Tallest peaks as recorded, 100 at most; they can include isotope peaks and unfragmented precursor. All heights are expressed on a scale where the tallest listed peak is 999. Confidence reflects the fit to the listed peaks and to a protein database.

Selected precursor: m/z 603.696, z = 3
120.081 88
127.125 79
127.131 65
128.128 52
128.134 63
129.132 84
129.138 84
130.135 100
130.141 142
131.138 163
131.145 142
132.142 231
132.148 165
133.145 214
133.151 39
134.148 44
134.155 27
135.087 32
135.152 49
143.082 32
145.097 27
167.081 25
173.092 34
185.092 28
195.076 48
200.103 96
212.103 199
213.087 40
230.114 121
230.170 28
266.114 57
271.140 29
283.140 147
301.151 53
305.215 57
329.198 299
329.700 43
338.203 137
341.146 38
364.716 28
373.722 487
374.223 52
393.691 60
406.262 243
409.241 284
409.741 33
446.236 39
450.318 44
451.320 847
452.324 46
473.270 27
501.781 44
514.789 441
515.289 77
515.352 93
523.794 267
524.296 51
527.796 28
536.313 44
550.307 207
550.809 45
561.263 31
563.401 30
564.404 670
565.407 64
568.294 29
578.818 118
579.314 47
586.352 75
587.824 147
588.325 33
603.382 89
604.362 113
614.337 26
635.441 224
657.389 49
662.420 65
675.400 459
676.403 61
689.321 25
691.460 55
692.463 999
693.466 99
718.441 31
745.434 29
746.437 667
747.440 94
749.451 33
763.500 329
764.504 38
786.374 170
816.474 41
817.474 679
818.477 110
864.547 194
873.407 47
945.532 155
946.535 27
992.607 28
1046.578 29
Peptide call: [TMTpro]-TPTAAAQTAGALK[TMTpro]
Match probability: 99%
Chemical formula: C67[13C]14H139N17[15N]4O24
Theoretical neutral mass: 1808.0653 Da
Measured neutral mass: 1808.066 Da
Annotation: 451.320 [y1]; 564.404 [y2]; 635.441 [y3]; 692.463 [y4]; 763.500 [y5]; 864.547 [y6]; 992.607 [y7]; 406.262 [b1]; 675.400 [b4]; 746.437 [b5]; 817.474 [b6]; 945.532 [b7]; 1046.578 [b8]; 586.352 [b3-H2O]; 657.389 [b4-H2O]; 718.441 [a5]; 143.082 [int(AA)]; 145.097 [int(TA-CO)]; 173.092 [int(TA)]; 200.103 [int(AQ)]; 212.103 [int(QT-H2O)]; 230.114 [int(QT)]; 271.140 [int(AAQ)]; 283.140 [int(AQT-H2O)]; 301.151 [int(AQT)]; 305.215 [cleaved tag]; 127.125 [reporter ion]; 127.131 [reporter ion]; 128.128 [reporter ion]; 128.134 [reporter ion]; 129.132 [reporter ion]; 129.138 [reporter ion]; 130.135 [reporter ion]; 130.141 [reporter ion]; 131.138 [reporter ion]; 131.145 [reporter ion]; 132.142 [reporter ion]; 132.148 [reporter ion]; 133.145 [reporter ion]; 133.151 [reporter ion]; 134.148 [reporter ion]; 134.155 [reporter ion]; 135.152 [reporter ion]; 452.324 [y1 isotope]; 565.407 [y2 isotope]; 676.403 [b4 isotope]; 693.466 [y4 isotope]; 747.440 [b5 isotope]; 764.504 [y5 isotope]; 818.477 [b6 isotope]; 946.535 [b7 isotope]

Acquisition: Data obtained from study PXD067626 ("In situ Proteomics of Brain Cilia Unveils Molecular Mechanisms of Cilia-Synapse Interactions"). Origin (species): Mus musculus. Conditions of this sample: extract: streptavidin-enriched biotinylated proteins; fraction: fraction 8. Protease for the digest: trypsin. Fragmentation | HCD.